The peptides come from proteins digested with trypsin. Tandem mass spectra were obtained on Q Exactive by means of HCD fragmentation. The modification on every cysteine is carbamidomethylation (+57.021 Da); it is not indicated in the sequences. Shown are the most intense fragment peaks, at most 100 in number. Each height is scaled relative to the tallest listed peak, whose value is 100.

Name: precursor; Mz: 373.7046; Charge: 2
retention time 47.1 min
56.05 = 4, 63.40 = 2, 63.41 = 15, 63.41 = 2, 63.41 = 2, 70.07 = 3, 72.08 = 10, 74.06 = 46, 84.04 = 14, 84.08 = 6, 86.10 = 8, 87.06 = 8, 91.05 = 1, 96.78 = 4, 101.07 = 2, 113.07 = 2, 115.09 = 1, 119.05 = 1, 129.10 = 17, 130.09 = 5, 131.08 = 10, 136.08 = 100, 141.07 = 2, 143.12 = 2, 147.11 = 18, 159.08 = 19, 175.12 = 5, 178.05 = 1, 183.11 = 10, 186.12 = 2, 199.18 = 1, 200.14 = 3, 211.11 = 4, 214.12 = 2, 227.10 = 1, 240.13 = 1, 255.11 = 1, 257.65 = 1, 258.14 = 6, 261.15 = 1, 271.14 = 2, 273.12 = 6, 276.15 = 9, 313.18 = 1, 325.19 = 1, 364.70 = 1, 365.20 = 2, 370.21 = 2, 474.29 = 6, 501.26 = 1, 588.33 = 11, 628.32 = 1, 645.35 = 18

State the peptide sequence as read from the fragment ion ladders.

For the precursor at m/z 373.7046 in charge state 2+, the neutral mass is 745.395 Da.

y ions: C-terminus first, starting mass water plus a proton (19.018):
y1 147.11: +128.09 = K
y2 276.15: +129.04 = E
y4 474.29: +198.14 = possibly V + V
y5 588.33: +114.04 = N
y6 645.35: +57.02 = G
From the last y ion up to MH+: 101.05 = T

The b-ion series, read from the N-terminus, with a start of 1.007 (one proton):
b2 159.08: +158.07 = a gap consistent with A + S, or G + T
b3 273.12: +114.04 = N

That gives TGN<198.14>EK; these steps do not settle the rest.

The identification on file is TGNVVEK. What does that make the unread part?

VV accounts for the 198.14 gap (calc. 198.137).
Its calculated mass is 745.397 Da, and the precursor gives 745.395.

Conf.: 0.99
Assigned peaks: {"72.08": "imm V", "74.06": "a1", "84.04": "imm E-H2O", "84.08": "imm K-NH3", "87.06": "imm N", "129.10": "y1-H2O", "130.09": "y1-NH3", "131.08": "a2", "141.07": "b2-H2O", "147.11": "y1", "159.08": "b2", "186.12": "internal-NV-CO", "214.12": "internal-NV", "255.11": "b3-H2O", "258.14": "y2-H2O", "271.14": "internal-GNV", "273.12": "b3", "276.15": "y2", "313.18": "internal-NVV", "364.70": "p-H2O 2+", "370.21": "internal-GNVV", "474.29": "y4", "588.33": "y5", "628.32": "y6-NH3", "645.35": "y6"}